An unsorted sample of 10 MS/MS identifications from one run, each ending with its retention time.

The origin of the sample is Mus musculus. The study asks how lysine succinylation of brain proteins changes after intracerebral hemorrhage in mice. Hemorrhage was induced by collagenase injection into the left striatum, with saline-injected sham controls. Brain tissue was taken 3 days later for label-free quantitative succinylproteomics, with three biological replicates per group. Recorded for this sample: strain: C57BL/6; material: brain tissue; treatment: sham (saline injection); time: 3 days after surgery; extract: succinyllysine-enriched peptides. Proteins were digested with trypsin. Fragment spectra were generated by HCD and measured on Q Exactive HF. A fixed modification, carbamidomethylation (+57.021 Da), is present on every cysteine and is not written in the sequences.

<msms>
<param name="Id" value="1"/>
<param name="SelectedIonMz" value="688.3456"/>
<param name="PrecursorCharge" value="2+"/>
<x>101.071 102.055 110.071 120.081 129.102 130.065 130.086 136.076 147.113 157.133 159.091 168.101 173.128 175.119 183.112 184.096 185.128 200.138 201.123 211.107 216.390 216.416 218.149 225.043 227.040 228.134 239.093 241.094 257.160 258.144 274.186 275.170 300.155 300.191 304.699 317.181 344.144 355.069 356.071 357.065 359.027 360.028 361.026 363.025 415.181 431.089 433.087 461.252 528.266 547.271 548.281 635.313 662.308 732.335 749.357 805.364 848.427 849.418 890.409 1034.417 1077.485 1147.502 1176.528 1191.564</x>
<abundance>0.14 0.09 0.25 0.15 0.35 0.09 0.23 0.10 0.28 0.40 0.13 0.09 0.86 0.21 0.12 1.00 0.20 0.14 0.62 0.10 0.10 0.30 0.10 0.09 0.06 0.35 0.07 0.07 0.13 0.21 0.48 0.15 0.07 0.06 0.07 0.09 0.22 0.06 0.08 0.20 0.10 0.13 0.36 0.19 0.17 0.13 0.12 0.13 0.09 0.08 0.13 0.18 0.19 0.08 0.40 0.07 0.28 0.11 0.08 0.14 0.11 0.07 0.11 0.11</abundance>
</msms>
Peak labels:
- 147.113: y1
- 275.170: y2
- 461.252: y3
- 548.281: y4
- 635.313: y5
- 749.357: y6
- 848.427: y7
- 1191.564: y9
- 185.128: b2
- 300.155: b3
- 528.266: b4
- 129.102: y1-H2O
- 130.086: y1-NH3
- 257.160: y2-H2O
- 258.144: y2-NH3
- 732.335: y6-NH3
- 157.133: a2
- 415.181: int ADK[Succinyl]
- 101.071: Q immonium
- 159.091: W immonium
Candidate sequences:
  LADK[Succinyl]VNSSWQK (firm)
Retention time: 15.2 min

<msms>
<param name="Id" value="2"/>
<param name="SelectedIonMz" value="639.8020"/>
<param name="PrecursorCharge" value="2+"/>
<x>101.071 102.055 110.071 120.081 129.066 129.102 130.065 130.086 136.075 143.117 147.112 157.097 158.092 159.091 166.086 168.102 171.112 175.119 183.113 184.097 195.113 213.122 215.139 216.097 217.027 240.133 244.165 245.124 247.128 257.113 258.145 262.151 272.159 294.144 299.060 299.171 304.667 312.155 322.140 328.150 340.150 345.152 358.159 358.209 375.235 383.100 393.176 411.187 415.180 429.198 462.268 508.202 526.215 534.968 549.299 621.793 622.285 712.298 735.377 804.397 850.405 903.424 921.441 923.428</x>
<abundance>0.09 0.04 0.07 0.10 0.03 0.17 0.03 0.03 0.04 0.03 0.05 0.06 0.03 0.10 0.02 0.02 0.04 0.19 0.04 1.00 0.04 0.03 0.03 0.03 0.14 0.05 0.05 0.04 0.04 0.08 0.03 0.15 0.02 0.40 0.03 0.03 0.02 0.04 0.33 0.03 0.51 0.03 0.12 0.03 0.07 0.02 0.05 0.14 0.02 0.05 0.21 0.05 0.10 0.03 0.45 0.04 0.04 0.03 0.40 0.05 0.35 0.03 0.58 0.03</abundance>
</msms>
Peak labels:
- 175.119: y1
- 262.151: y2
- 375.235: y3
- 462.268: y4
- 549.299: y5
- 735.377: y6
- 850.405: y7
- 921.441: y8
- 358.159: b2
- 429.198: b3
- 158.092: y1-NH3
- 245.124: y2-NH3
- 358.209: y3-NH3
- 903.424: y8-H2O
- 340.150: b2-H2O
- 411.187: b3-H2O
- 526.215: b4-H2O
- 712.298: b5-H2O
- 102.055: a1
- 415.180: int K[Succinyl]AD
- 159.091: W immonium
Candidate sequences:
  EK[Succinyl]ADWSSLSR (firm)
Retention time: 18.2 min

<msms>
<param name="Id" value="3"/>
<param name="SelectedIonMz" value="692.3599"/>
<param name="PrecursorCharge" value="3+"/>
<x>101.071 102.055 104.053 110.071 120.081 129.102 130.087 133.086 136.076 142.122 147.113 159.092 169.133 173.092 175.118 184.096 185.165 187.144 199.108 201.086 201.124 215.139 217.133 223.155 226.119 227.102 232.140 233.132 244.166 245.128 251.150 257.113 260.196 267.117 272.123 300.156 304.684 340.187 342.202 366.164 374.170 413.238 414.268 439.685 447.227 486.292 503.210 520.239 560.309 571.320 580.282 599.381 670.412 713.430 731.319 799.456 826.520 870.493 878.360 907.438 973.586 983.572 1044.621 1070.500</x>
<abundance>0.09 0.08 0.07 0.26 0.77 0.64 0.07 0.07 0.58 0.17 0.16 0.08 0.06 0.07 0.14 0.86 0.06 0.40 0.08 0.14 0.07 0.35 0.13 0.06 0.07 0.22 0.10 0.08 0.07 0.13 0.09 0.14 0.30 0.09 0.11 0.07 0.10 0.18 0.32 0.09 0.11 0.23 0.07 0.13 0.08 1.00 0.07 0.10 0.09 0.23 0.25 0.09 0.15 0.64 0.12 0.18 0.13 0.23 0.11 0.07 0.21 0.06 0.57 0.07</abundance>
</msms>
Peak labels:
- 147.113: y1
- 260.196: y2
- 486.292: y4
- 599.381: y5
- 670.412: y6
- 799.456: y7
- 870.493: y8
- 983.572: y9
- 215.139: b2
- 129.102: y1-H2O
- 130.087: y1-NH3
- 187.144: a2
- 272.123: int AEA
- 340.187: int IPE
- 374.170: int PFE
- 503.210: int PFEE
- 731.319: int PFEEK[Succinyl]
- 878.360: int PFEEK[Succinyl]M[Oxidation]
- 102.055: E immonium
- 104.053: M immonium
- 120.081: F immonium
Candidate sequences:
  ITPFEEK[Succinyl]M[Oxidation]IAEAIPELK (firm)
Retention time: 40.4 min

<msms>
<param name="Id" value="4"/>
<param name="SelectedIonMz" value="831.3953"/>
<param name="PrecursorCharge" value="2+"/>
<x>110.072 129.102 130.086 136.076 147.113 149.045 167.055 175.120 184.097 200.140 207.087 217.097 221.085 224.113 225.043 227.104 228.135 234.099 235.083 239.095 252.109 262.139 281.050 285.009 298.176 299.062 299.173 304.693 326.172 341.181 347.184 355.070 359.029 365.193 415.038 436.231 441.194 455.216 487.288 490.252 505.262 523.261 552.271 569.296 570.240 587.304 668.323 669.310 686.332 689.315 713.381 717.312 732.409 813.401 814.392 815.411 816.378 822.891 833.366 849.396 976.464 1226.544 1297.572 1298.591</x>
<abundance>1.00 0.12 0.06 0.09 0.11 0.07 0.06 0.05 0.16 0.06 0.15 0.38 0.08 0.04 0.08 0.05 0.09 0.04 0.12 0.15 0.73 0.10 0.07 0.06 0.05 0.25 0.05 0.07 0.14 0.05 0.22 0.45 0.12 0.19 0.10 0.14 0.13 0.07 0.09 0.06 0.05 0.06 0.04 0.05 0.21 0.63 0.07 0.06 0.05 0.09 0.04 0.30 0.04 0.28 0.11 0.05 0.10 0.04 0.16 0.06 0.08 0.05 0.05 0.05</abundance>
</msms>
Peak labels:
- 147.113: y1
- 262.139: y2
- 490.252: y3
- 587.304: y4
- 813.401: y6
- 976.464: y7
- 1226.544: y9
- 252.109: b2
- 365.193: b3
- 436.231: b4
- 523.261: b5
- 686.332: b6
- 849.396: b7
- 129.102: y1-H2O
- 130.086: y1-NH3
- 569.296: y4-H2O
- 234.099: b2-H2O
- 235.083: b2-NH3
- 347.184: b3-H2O
- 668.323: b6-H2O
- 669.310: b6-NH3
- 224.113: a2
- 822.891: p-NH3++
- 200.140: int NL-CO
- 227.104: int PE
- 228.135: int NL
- 298.176: int PK[Succinyl]-CO
- 299.173: int NLA
- 326.172: int PK[Succinyl]
- 455.216: int EPK[Succinyl]
- 552.271: int PEPK[Succinyl]
- 570.240: int EPK[Succinyl]D
- 110.072: H immonium
- 136.076: Y immonium
Candidate sequences:
  HNLASYYPEPK[Succinyl]DK (firm)
Retention time: 14.6 min

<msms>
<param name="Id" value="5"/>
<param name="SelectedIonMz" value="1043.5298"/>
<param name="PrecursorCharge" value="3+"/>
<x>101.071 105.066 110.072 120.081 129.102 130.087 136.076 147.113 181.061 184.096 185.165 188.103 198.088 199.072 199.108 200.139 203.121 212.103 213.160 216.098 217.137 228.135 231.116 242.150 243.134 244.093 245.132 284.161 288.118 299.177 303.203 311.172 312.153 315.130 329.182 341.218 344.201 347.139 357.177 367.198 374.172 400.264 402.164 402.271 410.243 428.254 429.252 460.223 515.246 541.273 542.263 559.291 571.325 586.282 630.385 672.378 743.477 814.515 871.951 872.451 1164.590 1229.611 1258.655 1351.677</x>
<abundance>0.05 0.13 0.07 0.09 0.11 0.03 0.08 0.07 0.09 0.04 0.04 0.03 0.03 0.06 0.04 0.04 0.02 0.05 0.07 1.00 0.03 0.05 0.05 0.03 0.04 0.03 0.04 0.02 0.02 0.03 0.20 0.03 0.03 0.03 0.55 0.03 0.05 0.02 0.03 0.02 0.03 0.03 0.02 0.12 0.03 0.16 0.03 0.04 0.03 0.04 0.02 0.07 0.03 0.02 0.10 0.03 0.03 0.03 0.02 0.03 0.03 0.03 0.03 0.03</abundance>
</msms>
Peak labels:
- 147.113: y1
- 303.203: y3
- 402.271: y4
- 630.385: y5
- 743.477: y6
- 814.515: y7
- 1258.655: y10
- 871.951: y14++
- 1164.590: y20++
- 216.098: b2
- 329.182: b3
- 428.254: b4
- 559.291: b5
- 672.378: b6
- 872.451: b8
- 129.102: y1-H2O
- 130.087: y1-NH3
- 198.088: b2-H2O
- 199.072: b2-NH3
- 311.172: b3-H2O
- 312.153: b3-NH3
- 410.243: b4-H2O
- 541.273: b5-H2O
- 542.263: b5-NH3
- 188.103: a2
- 185.165: int IV-CO
- 200.139: int NI-CO
- 203.121: int VM-CO
- 213.160: int IV
- 217.137: int ML-CO
- 228.135: int NI
- 231.116: int VM
- 242.150: int QI
- 243.134: int LE
- 244.093: int EN
- 245.132: int ML
- 288.118: int EAS
- 315.130: int AEN
- 341.218: int QIV
- 344.201: int IVM
- 357.177: int ENI
- 374.172: int MLE
- 402.164: int SAEN
- 101.071: Q immonium
- 110.072: H immonium
- 120.081: F immonium
Candidate sequences:
  SQIVMLEASAENILQQDFCHAIK[Succinyl]VGVK (firm)
Retention time: 50.2 min

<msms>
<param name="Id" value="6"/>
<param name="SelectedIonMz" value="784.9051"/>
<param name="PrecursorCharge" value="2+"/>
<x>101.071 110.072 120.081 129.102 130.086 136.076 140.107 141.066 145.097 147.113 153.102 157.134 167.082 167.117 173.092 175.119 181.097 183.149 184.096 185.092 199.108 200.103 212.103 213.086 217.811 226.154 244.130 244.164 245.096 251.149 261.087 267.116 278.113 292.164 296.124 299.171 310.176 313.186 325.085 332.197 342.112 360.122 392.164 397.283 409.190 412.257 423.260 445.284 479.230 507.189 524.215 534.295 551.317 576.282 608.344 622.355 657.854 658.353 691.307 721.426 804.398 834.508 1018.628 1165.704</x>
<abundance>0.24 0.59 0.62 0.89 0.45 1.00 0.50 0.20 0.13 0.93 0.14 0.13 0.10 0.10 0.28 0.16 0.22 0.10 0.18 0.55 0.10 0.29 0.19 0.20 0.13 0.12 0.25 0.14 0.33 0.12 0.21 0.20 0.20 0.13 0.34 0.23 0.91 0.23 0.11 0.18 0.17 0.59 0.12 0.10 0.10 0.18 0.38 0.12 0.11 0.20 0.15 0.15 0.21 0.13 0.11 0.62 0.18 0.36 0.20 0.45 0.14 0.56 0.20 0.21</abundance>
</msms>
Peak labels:
- 147.113: y1
- 310.176: y2
- 423.260: y3
- 551.317: y4
- 622.355: y5
- 721.426: y6
- 834.508: y7
- 213.086: b2
- 360.122: b3
- 507.189: b4
- 129.102: y1-H2O
- 130.086: y1-NH3
- 292.164: y2-H2O
- 534.295: y4-NH3
- 296.124: b3-CH4SO
- 342.112: b3-H2O
- 185.092: a2
- 200.103: int AQ
- 245.096: int PM[Oxidation]
- 299.171: int VAQ
- 313.186: int AQL
- 392.164: int PM[Oxidation]F
- 412.257: int LVAQ
- 101.071: Q immonium
- 120.081: F immonium
- 136.076: Y immonium
Candidate sequences:
  DPM[Oxidation]FK[Succinyl]LVAQLYK (firm)
Retention time: 39.4 min

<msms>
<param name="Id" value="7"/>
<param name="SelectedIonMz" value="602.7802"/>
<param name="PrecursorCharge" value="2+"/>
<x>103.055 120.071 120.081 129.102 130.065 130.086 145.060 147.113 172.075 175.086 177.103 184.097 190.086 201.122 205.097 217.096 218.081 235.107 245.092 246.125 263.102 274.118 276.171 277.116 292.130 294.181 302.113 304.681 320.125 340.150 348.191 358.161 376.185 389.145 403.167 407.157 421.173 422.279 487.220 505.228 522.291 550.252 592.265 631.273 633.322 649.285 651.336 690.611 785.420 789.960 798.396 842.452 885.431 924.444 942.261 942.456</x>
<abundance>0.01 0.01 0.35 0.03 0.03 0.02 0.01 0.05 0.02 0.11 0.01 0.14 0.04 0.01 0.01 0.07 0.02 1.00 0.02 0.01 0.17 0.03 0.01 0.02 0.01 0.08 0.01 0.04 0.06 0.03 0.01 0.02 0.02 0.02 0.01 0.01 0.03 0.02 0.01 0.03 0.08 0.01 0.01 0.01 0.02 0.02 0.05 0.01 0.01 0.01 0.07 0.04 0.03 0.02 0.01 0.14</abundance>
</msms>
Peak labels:
- 147.113: y1
- 294.181: y2
- 522.291: y3
- 651.336: y4
- 798.396: y5
- 885.431: y6
- 942.456: y7
- 263.102: b2
- 320.125: b3
- 407.157: b4
- 129.102: y1-H2O
- 130.086: y1-NH3
- 276.171: y2-H2O
- 633.322: y4-H2O
- 924.444: y7-H2O
- 245.092: b2-H2O
- 302.113: b3-H2O
- 389.145: b4-H2O
- 235.107: a2
- 292.130: a3
- 145.060: int GS
- 177.103: int FG-CO
- 205.097: int FG
- 277.116: int FE
- 340.150: int EK[Succinyl]-H2O
- 348.191: int K[Succinyl]F-CO
- 358.161: int EK[Succinyl]
- 376.185: int K[Succinyl]F
- 421.173: int GSFE
- 487.220: int FEK[Succinyl]-H2O
- 505.228: int FEK[Succinyl]
- 592.265: int SFEK[Succinyl]
- 120.081: F immonium
Candidate sequences:
  DFGSFEK[Succinyl]FK (firm)
Retention time: 31.5 min

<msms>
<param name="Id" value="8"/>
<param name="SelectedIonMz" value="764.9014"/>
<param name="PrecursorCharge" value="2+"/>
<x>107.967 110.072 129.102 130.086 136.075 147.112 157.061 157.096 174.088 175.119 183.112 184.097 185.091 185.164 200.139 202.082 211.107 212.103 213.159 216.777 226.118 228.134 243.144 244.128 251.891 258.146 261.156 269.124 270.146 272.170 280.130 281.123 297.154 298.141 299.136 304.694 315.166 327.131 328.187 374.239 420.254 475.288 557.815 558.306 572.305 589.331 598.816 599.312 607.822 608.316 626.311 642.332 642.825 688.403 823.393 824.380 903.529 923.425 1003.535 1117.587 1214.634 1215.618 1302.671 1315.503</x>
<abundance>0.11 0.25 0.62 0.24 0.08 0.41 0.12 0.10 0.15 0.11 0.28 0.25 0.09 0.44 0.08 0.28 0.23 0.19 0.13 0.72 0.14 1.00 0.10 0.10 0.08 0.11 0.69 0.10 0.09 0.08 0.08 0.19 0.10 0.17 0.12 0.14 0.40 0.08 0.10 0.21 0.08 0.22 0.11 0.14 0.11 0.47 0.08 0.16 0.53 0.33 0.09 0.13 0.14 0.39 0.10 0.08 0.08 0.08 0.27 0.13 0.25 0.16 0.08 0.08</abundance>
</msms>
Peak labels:
- 147.112: y1
- 261.156: y2
- 374.239: y3
- 475.288: y4
- 589.331: y5
- 688.403: y6
- 1003.535: y8
- 1117.587: y9
- 1214.634: y10
- 607.822: y10++
- 228.134: b2
- 315.166: b3
- 129.102: y1-H2O
- 130.086: y1-NH3
- 243.144: y2-H2O
- 244.128: y2-NH3
- 572.305: y5-NH3
- 598.816: y10-H2O++
- 599.312: y10-NH3++
- 642.332: y11-H2O++
- 642.825: y11-NH3++
- 211.107: b2-NH3
- 297.154: b3-H2O
- 298.141: b3-NH3
- 823.393: b7-H2O
- 824.380: b7-NH3
- 626.311: b11-NH3++
- 200.139: a2
- 157.096: int SP-CO
- 174.088: int NS-CO
- 185.091: int SP
- 202.082: int NS
- 212.103: int PN
- 281.123: int NSP-H2O
- 299.136: int NSP
- 328.187: int K[Succinyl]V
Candidate sequences:
  INSPNSK[Succinyl]VNTLNK (firm)
Retention time: 13.1 min

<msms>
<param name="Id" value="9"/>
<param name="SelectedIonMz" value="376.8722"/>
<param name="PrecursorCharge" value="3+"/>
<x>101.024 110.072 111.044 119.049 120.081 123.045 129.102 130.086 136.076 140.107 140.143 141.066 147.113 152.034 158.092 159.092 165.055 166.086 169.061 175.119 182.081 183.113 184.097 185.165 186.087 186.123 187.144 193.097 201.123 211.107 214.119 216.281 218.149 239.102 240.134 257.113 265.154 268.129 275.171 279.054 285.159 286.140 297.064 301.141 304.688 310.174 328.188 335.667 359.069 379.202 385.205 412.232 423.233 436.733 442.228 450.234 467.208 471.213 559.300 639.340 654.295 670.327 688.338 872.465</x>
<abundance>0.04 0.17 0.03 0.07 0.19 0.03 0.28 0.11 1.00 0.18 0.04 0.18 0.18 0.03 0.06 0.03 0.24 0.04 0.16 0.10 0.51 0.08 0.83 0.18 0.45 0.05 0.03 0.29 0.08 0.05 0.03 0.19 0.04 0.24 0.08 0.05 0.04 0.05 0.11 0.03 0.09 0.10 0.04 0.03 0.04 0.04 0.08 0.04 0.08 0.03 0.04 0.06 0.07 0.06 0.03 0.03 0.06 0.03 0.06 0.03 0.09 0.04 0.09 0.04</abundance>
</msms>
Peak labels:
- 147.113: y1
- 218.149: y2
- 275.171: y3
- 412.232: y4
- 559.300: y5
- 688.338: y6
- 129.102: y1-H2O
- 130.086: y1-NH3
- 201.123: y2-NH3
- 670.327: y6-H2O
- 335.667: y6-H2O++
- 185.165: a2
- 110.072: H immonium
- 120.081: F immonium
Candidate sequences:
  VLK[Succinyl]EFHGAK (firm)
Retention time: 9.7 min

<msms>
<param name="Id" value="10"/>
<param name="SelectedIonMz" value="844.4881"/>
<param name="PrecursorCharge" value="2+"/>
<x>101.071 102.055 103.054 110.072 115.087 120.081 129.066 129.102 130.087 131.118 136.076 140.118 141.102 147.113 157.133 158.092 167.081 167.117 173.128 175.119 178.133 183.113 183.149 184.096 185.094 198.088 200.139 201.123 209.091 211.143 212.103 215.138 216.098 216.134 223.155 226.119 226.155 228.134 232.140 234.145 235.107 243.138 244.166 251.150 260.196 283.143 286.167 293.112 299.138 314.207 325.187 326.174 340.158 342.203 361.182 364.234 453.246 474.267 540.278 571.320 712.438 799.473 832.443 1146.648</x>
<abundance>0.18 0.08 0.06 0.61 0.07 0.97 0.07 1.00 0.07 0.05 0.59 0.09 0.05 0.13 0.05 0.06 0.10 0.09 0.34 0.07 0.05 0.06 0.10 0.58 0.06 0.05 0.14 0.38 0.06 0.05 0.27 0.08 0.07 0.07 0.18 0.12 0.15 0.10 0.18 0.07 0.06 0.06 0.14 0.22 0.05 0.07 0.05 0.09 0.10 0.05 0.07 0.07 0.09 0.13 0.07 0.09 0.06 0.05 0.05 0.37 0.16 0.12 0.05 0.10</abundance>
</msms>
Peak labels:
- 147.113: y1
- 260.196: y2
- 712.438: y6
- 799.473: y7
- 1146.648: y10
- 201.123: b2
- 314.207: b3
- 129.102: y1-H2O
- 130.087: y1-NH3
- 183.113: b2-H2O
- 173.128: a2
- 453.246: int PNQI
- 101.071: Q immonium
- 120.081: F immonium
Candidate sequences:
  TVLK[Succinyl]SFLSPNQILK (firm)
Retention time: 40.8 min